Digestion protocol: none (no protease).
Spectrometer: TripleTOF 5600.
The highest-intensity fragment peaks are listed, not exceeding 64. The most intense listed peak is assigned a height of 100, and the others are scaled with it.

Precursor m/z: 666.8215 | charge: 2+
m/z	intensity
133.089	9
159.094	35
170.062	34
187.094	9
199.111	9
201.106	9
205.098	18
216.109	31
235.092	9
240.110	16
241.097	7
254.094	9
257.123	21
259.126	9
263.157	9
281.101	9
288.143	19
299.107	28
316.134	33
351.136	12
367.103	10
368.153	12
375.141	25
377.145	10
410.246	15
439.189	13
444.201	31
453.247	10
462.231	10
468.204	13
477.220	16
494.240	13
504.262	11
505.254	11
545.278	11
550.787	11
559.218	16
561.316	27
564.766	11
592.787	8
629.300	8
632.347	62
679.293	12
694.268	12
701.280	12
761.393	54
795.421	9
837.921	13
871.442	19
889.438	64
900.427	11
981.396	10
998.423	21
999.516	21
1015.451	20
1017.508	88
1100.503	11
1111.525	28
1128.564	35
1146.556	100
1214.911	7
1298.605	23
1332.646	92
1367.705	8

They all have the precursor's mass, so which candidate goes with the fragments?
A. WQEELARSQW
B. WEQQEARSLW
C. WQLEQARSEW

Option B.

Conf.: 0.99
Ion assignments:
205.10: y1
561.32: y4
632.35: y5
761.39: y6
889.44: y7
1017.51: y8
1146.56: y9
316.13: b2
701.28: b5
1015.45: b8
1128.56: b9
564.77: b9(2+)
871.44: y7-H2O
999.52: y8-H2O
998.42: b8-NH3
1111.53: b9-NH3
257.12: int. QQ
159.09: W immonium